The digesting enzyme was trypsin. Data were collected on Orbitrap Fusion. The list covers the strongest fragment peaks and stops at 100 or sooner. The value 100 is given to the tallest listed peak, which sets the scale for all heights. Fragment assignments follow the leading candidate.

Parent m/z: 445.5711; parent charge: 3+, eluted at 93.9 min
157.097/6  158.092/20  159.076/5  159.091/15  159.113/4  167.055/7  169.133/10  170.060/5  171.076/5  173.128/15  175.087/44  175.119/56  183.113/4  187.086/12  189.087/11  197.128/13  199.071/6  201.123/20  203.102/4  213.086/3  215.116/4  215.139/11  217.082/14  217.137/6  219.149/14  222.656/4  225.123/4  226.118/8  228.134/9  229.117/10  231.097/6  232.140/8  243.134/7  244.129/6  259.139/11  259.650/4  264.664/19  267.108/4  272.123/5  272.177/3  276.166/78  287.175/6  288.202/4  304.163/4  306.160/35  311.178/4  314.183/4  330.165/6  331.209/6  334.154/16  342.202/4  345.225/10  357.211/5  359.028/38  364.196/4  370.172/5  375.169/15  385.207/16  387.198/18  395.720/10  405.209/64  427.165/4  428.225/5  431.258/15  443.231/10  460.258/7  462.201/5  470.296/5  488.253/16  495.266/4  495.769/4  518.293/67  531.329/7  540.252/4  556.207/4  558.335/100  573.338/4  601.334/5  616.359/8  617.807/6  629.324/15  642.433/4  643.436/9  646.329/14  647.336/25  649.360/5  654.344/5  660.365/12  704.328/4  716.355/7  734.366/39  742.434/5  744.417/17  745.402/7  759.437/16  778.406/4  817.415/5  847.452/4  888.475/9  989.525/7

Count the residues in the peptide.
A total of 11 residues.

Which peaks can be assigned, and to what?
ion	m/z
y1+ +R	175.119
y2+ +T	276.166
y3+ +E	405.209
y4+ +L	518.293
y4++	259.650
y5+ +E	647.336
y6+ +S	734.366
y7+ +L	847.452
b3+ +MKD	375.169
b4+ +I	488.253
b5+ +L	601.334
b7+ +SE	817.415
y1-NH3+	158.092
y2-NH3+	259.139
y3-H2O+	387.198
y5-H2O+	629.324
y6-H2O+	716.355
a4+	460.258
a5+	573.338
int(LSE)	330.165
int(DIL)	342.202
int(KDI)	357.211
int(KDIL)	470.296

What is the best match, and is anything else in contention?
- MKDILSELETR: 0.99